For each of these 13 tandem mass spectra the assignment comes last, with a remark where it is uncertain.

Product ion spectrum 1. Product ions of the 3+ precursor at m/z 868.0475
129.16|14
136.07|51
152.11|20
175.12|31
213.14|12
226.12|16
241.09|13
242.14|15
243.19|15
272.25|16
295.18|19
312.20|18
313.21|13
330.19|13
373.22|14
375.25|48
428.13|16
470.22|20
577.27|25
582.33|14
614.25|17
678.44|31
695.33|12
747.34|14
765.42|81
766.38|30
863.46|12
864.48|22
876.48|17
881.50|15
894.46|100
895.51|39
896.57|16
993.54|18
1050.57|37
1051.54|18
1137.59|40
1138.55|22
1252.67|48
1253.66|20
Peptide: SANQS[Phospho]PQSVGGSGIDSGVESTSDSLR, probability 70% / S[Phospho]ANQSPQSVGGSGIDSGVESTSDSLR, probability 25%
Neutral mass: 2601.121 Da
Assignments under the best match: 894.46 [y8], 765.42 [y7], 375.25 [y3], 1252.67 [y12], 1137.59 [y11], 895.51 [y8 isotope], 1050.57 [y10], 678.44 [y6], 175.12 [y1], 766.38 [y7 isotope], 577.27 [y5], 1138.55 [y11 isotope], 1253.66 [y12 isotope], 470.22 [b5-H3PO4], 1051.54 [y10 isotope], 993.54 [y9], 876.48 [y8-H2O], 881.50 [b9-H3PO4], 373.22 [a4], 747.34 [y7-H2O or y15-NH3 2+], 695.33 [b7-H3PO4]

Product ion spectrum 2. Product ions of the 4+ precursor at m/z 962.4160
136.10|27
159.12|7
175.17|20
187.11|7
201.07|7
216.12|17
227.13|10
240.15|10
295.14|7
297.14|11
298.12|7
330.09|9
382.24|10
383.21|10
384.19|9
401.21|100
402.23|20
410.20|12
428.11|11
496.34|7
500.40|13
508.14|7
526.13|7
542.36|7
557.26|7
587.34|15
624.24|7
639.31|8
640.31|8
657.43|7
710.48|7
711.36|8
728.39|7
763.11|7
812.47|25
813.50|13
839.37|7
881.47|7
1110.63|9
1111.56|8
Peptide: no confident match
Neutral mass: 3845.635 Da

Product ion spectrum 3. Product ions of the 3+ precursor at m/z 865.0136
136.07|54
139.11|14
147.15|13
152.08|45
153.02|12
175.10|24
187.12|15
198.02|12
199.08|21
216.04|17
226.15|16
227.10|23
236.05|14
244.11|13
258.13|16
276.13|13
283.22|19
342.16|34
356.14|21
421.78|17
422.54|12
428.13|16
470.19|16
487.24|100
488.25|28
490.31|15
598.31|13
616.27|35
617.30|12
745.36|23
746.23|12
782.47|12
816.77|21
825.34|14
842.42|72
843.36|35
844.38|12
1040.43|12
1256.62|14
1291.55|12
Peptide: no confident match
Neutral mass: 2592.019 Da

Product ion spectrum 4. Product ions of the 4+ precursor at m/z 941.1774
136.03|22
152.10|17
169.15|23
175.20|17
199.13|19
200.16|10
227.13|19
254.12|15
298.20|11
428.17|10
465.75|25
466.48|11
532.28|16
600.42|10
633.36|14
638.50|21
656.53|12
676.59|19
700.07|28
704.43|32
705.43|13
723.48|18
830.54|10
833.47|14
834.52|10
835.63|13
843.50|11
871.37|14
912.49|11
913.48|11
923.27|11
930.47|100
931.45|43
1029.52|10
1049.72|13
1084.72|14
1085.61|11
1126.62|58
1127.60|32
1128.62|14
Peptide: unidentified
Neutral mass: 3760.680 Da

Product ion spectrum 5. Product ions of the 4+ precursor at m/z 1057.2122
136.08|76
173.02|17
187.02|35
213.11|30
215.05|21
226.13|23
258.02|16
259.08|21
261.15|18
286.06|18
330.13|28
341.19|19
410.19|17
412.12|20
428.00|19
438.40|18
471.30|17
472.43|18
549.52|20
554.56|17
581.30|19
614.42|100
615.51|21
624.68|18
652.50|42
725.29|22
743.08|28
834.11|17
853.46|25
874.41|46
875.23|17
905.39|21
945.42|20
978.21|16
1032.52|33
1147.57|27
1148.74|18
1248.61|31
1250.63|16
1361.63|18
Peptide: unidentified
Neutral mass: 4224.820 Da

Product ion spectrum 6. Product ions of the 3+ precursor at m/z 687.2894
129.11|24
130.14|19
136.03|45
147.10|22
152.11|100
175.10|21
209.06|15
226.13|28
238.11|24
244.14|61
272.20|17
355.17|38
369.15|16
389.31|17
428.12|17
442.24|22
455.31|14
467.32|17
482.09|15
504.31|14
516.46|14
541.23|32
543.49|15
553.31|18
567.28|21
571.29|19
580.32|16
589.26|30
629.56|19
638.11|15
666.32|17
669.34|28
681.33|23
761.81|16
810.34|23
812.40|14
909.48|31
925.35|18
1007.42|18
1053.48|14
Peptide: KPEPDGGEDQPSDS[Phospho]PAEPK, probability 90% / KPEPDGGEDQPS[Phospho]DSPAEPK, probability 5%
Error: +2.2 ppm
Neutral mass: 2058.846 Da
Stretches of unproven order: K1-P2, P4-D5, P11-S14, P15-E17
Assignments under the best match: 244.14 [y2], 355.17 [b3], 541.23 [y5], 226.13 [b2], 129.11 [y1-H2O], 810.34 [b8], 681.33 [b7], 147.10 [y1], 567.28 [b5], 925.35 [b9], 1007.42 [y9], 1053.48 [b10], 812.40 [y8-H3PO4], 455.31 [y9-H3PO4 2+], 504.31 [y9 2+]

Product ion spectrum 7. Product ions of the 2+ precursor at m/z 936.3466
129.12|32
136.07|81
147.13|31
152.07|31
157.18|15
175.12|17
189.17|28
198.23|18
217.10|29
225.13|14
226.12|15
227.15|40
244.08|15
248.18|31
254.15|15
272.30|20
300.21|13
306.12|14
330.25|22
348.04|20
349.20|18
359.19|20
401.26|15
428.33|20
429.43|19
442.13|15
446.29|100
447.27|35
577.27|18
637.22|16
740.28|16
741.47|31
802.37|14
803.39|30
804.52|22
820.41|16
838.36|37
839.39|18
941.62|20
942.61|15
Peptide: no peptide assigned
Neutral mass: 1870.679 Da

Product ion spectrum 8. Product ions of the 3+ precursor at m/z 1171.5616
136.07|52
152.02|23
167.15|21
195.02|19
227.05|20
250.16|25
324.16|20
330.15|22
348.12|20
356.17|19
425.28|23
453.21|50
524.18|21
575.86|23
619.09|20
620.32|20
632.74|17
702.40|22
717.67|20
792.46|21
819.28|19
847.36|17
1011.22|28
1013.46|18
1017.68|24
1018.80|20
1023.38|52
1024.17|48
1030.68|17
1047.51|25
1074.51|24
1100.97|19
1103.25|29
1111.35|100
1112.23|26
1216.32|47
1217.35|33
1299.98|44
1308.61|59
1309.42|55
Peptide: unidentified
Neutral mass: 3511.663 Da

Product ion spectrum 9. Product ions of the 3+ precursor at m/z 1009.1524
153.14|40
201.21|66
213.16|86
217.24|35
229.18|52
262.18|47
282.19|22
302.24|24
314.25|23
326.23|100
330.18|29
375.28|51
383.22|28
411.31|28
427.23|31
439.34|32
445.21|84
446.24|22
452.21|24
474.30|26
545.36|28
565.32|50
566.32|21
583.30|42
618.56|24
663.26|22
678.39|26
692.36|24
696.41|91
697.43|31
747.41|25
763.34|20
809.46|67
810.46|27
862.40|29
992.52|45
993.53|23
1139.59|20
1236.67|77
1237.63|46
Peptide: no peptide assigned
Neutral mass: 3024.435 Da

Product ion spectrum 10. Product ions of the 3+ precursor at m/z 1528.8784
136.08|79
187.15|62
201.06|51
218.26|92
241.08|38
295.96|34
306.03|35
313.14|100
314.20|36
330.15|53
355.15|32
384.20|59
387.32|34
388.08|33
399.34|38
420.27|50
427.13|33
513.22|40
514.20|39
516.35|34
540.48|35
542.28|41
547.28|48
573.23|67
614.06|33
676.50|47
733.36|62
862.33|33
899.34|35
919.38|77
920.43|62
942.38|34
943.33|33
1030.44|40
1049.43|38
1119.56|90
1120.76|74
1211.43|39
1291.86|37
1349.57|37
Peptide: no confident match
Neutral mass: 4583.613 Da

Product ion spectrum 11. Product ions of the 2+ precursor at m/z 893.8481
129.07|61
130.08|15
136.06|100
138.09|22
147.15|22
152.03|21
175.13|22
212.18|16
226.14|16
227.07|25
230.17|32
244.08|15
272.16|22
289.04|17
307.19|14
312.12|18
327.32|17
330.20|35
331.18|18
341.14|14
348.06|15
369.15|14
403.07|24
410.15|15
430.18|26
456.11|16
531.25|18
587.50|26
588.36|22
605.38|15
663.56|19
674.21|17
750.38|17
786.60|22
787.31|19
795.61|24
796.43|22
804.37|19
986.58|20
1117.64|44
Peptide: EDTKMS[Phospho]ISEGTVS[Phospho]DK, probability 60% / EDTKMS[Phospho]ISEGT[Phospho]VSDK, probability 10% / EDT[Phospho]KMSISEGTVS[Phospho]DK, probability 10% / EDTKMSIS[Phospho]EGTVS[Phospho]DK, probability 5%
Neutral mass: 1785.682 Da
Assignments under the best match: 129.07 [y1-H2O], 430.18 [y4-H3PO4], 227.07 [b2-H2O], 147.15 [y1], 804.37 [y8-H3PO4], 787.31 [b7-H3PO4], 531.25 [y5-H3PO4], 674.21 [b6-H3PO4], 456.11 [b4-H2O], 605.38 [b5], 244.08 [y2-H2O]

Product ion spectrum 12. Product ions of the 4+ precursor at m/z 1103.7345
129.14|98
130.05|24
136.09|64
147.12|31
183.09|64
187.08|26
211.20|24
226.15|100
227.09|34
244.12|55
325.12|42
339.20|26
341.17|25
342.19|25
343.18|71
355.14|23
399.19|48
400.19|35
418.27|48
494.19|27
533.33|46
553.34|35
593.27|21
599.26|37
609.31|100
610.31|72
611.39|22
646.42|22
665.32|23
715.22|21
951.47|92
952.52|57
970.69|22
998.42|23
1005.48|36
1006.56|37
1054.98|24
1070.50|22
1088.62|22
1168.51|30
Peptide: not identified
Neutral mass: 4410.909 Da

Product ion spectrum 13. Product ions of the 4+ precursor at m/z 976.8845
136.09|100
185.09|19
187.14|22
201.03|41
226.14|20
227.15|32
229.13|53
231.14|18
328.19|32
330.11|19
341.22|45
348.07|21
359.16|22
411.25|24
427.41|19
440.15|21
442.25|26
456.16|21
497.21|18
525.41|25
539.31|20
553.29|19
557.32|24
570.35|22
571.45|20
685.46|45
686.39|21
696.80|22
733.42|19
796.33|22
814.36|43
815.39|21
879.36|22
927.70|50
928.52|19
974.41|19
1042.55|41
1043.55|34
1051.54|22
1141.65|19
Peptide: no peptide assigned
Neutral mass: 3903.509 Da

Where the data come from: The analysed material came from Mus musculus. Data acquired on Orbitrap Fusion Lumos. MS2 resolution: low (0.5 m/z tolerance).